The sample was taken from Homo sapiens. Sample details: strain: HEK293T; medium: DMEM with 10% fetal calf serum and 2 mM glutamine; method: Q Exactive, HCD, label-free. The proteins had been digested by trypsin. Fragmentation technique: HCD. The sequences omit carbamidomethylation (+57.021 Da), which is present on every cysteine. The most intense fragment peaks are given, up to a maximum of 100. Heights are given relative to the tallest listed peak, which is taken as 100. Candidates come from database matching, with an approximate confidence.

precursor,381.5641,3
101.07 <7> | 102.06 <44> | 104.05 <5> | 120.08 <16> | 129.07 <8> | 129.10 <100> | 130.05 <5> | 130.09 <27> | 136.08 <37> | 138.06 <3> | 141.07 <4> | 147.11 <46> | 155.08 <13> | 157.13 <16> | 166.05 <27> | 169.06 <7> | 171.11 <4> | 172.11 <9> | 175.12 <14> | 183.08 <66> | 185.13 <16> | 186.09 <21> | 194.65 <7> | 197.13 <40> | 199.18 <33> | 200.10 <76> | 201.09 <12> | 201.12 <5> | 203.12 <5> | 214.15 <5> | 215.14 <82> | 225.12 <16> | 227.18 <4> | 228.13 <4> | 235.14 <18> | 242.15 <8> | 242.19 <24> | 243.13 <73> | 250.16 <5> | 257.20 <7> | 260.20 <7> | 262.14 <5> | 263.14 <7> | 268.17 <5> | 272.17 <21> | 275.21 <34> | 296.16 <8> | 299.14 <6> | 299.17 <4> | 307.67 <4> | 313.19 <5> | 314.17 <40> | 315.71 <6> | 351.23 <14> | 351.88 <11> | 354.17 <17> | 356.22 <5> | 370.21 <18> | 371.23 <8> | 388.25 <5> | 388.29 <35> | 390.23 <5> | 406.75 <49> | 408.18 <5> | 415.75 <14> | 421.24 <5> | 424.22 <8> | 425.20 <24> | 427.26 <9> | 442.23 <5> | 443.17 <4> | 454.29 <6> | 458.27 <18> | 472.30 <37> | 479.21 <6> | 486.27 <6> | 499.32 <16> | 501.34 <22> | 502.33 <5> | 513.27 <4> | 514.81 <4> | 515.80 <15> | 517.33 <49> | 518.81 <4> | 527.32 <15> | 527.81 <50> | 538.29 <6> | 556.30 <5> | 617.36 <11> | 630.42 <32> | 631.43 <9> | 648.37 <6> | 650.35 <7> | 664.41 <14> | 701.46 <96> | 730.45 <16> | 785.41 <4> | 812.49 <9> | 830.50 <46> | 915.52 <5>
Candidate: AQLEALELKK - high, 99%
Formula: C51H91N13O16
Precursor mass error: -0.2 ppm
Intensity explained: 68%
Protein match: Probable helicase with zinc finger domain (HELZ, P42694)
Location: 1087-1096
Taxon: Homo sapiens
Order not fixed by the main ion series: A1-Q2
Fragment matches: [(147.11, "y1"), (275.21, "y2"), (388.29, "y3"), (194.65, "y3^2"), (517.33, "y4"), (630.42, "y5"), (315.71, "y5^2"), (701.46, "y6"), (351.23, "y6^2"), (830.50, "y7"), (415.75, "y7^2"), (472.30, "y8^2"), (200.10, "b2"), (313.19, "b3"), (442.23, "b4"), (513.27, "b5"), (129.10, "y1-H2O"), (130.09, "y1-NH3"), (257.20, "y2-H2O"), (499.32, "y4-H2O"), (250.16, "y4-H2O^2"), (812.49, "y7-H2O"), (406.75, "y7-H2O^2"), (527.32, "y9-H2O^2"), (527.81, "y9-NH3^2"), (183.08, "b2-NH3"), (296.16, "b3-NH3"), (424.22, "b4-H2O"), (425.20, "b4-NH3"), (172.11, "a2"), (157.13, "int. AL-CO"), (185.13, "int. AL"), (201.09, "int. EA"), (214.15, "int. QL-CO"), (215.14, "int. LE-CO"), (225.12, "int. LE-H2O"), (242.15, "int. QL"), (242.19, "int. LK"), (243.13, "int. LE"), (314.17, "int. LEA"), (356.22, "int. LEL"), (427.26, "int. LEAL"), (101.07, "imm. Q"), (102.06, "imm. E")]